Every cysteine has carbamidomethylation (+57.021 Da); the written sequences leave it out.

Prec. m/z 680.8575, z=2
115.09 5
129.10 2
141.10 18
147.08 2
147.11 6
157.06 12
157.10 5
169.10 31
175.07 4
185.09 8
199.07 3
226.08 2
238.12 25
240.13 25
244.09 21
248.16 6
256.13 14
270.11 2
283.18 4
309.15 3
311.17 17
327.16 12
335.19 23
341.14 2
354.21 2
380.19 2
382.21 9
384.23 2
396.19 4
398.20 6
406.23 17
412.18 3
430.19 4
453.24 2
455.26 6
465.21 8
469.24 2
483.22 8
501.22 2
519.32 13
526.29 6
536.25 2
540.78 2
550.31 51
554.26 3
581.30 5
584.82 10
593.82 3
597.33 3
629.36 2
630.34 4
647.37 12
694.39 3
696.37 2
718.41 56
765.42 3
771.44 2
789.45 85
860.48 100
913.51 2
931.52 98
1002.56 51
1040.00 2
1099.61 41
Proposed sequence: SSSPAAAAAQLASTK 99%
Formula: C56H97N17O22 | Monoisotopic mass: 1359.6994 Da | Precursor mass error: +0.8 ppm | Bonds covered: 13 of 14 | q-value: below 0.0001 | Source protein: adenine phosphoribosyltransferase (SMACR_04987, A0A8S8ZF45) | Protein's organism: Sordaria macrospora | Measured neutral mass: 1359.700 Da | Order not fixed by the main ion series: none
Ion assignments:
| m/z | ion |
|---|---|
| 129.10 | y1-H2O |
| 141.10 | int. PA-CO |
| 147.08 | a2 |
| 147.11 | y1 |
| 157.06 | b2-H2O |
| 157.10 | int. SP-CO |
| 169.10 | int. PA |
| 175.07 | b2 |
| 185.09 | int. SP |
| 238.12 | int. SPA-H2O |
| 240.13 | int. PAA |
| 244.09 | b3-H2O |
| 248.16 | y2 |
| 256.13 | int. SPA |
| 311.17 | int. PAAA |
| 327.16 | int. SPAA |
| 335.19 | y3 |
| 341.14 | b4-H2O |
| 382.21 | int. PAAAA |
| 406.23 | y4 |
| 412.18 | b5-H2O |
| 430.19 | b5 |
| 453.24 | int. PAAAAA |
| 483.22 | b6-H2O |
| 501.22 | b6 |
| 519.32 | y5 |
| 550.31 | y12^2 |
| 554.26 | b7-H2O |
| 584.82 | y13-H2O^2 |
| 593.82 | y13^2 |
| 629.36 | y6-H2O |
| 630.34 | y6-NH3 |
| 647.37 | y6 |
| 718.41 | y7 |
| 771.44 | y8-H2O |
| 789.45 | y8 |
| 860.48 | y9 |
| 913.51 | y10-H2O |
| 931.52 | y10 |
| 1002.56 | y11 |
| 1099.61 | y12 |

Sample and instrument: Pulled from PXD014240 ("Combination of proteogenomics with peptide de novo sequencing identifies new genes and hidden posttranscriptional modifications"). The specimen is from Sordaria macrospora. Recorded for this sample: strain: R19027 (wild type); genotype: wild type; genome: PRJNA391581; material: mycelium; time: 7 days; medium: BMM liquid medium; method: trypsin digestion, pH 8. Cleaved with trypsin.